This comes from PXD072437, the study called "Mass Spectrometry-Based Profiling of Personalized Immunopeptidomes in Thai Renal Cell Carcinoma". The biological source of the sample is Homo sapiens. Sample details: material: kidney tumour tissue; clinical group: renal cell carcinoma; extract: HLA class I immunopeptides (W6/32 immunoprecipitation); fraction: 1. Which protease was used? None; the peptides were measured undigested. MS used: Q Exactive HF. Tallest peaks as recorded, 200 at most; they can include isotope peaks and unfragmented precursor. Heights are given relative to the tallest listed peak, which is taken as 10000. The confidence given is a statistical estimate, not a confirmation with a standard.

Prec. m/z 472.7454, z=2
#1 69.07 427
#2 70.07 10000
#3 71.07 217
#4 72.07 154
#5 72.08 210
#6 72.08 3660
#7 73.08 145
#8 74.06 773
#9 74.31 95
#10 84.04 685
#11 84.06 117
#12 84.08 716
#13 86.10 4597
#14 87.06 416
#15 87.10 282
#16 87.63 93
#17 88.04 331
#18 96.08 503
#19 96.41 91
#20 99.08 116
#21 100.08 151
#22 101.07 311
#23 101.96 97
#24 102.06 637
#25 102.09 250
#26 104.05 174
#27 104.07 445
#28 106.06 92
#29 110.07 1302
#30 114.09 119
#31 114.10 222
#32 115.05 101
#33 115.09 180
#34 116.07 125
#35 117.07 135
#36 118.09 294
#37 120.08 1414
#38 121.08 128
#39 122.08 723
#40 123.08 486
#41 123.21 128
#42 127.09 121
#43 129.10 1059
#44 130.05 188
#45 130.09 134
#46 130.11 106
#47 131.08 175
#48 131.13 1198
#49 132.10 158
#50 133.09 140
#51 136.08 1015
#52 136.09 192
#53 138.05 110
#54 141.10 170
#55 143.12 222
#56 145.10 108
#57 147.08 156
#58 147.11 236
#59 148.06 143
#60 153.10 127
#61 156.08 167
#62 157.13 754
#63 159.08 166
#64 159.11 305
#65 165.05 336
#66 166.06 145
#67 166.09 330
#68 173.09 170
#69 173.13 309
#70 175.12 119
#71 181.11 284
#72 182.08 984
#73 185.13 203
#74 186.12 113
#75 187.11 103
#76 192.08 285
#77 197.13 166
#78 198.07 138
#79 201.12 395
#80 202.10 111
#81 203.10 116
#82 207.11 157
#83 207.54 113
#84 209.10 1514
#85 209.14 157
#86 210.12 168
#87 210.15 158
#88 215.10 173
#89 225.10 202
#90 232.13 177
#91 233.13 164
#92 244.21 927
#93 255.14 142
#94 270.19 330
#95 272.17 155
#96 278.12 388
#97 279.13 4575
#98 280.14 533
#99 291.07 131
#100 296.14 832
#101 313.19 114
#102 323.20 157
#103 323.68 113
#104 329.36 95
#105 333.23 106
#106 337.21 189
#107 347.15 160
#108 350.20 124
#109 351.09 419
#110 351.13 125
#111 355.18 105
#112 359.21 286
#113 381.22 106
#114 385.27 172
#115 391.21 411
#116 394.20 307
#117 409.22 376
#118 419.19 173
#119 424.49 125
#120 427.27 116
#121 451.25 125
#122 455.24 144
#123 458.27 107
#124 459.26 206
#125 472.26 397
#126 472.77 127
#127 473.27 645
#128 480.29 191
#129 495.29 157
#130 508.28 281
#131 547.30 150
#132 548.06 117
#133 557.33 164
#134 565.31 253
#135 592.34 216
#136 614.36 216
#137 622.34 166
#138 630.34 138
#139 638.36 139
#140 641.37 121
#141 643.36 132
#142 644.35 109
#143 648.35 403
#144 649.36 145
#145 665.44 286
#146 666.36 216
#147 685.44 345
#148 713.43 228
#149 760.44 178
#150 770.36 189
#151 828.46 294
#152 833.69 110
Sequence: AHSLVGTPY
Confidence in the match: high, 99%
Chemical formula: C43H65N11O13
Bonds covered: 7 of 8
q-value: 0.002
Neutral mass: 943.476 Da
Order taken from the database: A1-H2
Interpreted peaks: Imm-P 70.07 | Imm-P isotope 71.07 | Imm-V 72.08 | Imm-V isotope 73.08 | Imm-T 74.06 | Imm-L/I 86.10 | Imm-L/I isotope 87.10 | Imm-H 110.07 | GT-CO internal 131.08 | Imm-Y 136.08 | GT internal 159.08 | SL-CO internal 173.13 | a2 181.11 | y1 182.08 | SL internal 201.12 | b2 209.10 | HS internal 225.10 | b3-H2O 278.12 | y2 279.13 | y2 isotope 280.14 | b3 296.14 | a4 381.22 | b4-H2O 391.21 | b4 409.22 | y4-H2O 419.19 | a5 480.29 | b5 508.28 | b6-H2O 547.30 | b6 565.31 | a7 638.36 | b7-H2O 648.35 | b7-H2O isotope 649.36 | b7 666.36